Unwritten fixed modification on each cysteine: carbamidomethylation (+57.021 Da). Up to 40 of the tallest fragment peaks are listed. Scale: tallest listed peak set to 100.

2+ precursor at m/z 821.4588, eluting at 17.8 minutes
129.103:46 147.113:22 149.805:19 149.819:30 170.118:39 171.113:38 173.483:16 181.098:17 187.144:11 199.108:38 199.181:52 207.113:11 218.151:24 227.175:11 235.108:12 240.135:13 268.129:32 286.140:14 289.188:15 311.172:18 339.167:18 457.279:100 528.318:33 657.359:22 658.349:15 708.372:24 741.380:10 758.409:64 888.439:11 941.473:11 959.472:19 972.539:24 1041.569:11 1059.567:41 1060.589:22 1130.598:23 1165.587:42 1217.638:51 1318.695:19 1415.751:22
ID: IIPTSASK(+86.04)TEAPAAAK 90%
Molecular formula: C72H124N18O25
Error: +2.8 ppm
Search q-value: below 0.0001
Protein match: Vesicle-associated membrane protein-associated protein B (Vapb, Q9QY76)
Protein's organism: Mus musculus
Observed mass: 1640.903 Da
Order taken from the database: P12-A13
Annotated peaks:
129.103 46 y1-H2O
147.113 22 y1
149.805 19 ?
149.819 30 ?
170.118 39 ?
171.113 38 int PT-CO
173.483 16 ?
181.098 17 int PT-H2O
187.144 11 ?
199.108 38 int PT
199.181 52 a2
207.113 11 ?
218.151 24 y2
227.175 11 b2
235.108 12 ?
240.135 13 int APA
268.129 32 int PTS-H2O
286.140 14 int PTS
289.188 15 y3
311.172 18 int APAA
339.167 18 ?
457.279 100 y5
528.318 33 y6
657.359 22 y7
658.349 15 ?
708.372 24 y14²⁺
741.380 10 y8-NH3
758.409 64 y8
888.439 11 ?
941.473 11 ?
959.472 19 ?
972.539 24 y9
1041.569 11 y10-H2O
1059.567 41 y10
1060.589 22 ?
1130.598 23 y11
1165.587 42 ?
1217.638 51 y12
1318.695 19 y13
1415.751 22 y14

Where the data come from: The material is from Mus musculus. The peptides come from proteins digested with trypsin. Spectra were recorded on Q Exactive Plus using HCD fragmentation.